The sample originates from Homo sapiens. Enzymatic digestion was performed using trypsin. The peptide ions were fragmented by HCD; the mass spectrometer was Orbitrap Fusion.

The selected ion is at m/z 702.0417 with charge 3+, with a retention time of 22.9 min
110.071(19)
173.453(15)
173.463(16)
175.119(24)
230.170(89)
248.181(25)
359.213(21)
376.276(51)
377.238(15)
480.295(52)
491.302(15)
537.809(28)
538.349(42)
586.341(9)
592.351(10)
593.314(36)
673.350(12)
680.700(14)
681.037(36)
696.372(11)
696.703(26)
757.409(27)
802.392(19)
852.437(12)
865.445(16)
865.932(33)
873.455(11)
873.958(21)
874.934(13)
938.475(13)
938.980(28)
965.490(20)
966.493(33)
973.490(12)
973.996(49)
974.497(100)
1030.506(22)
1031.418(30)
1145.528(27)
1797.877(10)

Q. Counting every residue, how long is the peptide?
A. The peptide has 13 residues.

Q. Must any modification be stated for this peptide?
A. Yes. Modification(s): a TMT 6/10/11-plex tag on the N-terminus and a TMT 6/10/11-plex tag on K10.

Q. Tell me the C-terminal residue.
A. R = arginine.

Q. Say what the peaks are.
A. tag ion = 230.170, y6^2+ = 480.295, y7^2+ = 537.809, b7 = 1145.528, p-NH3^3+ iso1 = 696.703, y1 = 175.119, b6 = 1030.506, y12^2+ iso1 = 873.958, b1 = 359.213, b4 = 802.392, b3 = 673.350, p-NH3^3+ = 696.372, y12^2+ = 873.455

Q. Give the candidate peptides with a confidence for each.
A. (+229.16)-EWQELDDAEK(+229.16)VQR (0.99)

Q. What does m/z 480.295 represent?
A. mz=480.295; ion=y6^2+; description=the last 6 residues (AEKVQR), charge 2+

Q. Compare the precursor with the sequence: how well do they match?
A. Since the calculated m/z is 702.0407, the error works out to +1.4 ppm.

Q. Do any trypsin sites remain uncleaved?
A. The peptide has 1, after K10.

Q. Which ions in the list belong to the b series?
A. b1, b3, b4, b6 and b7.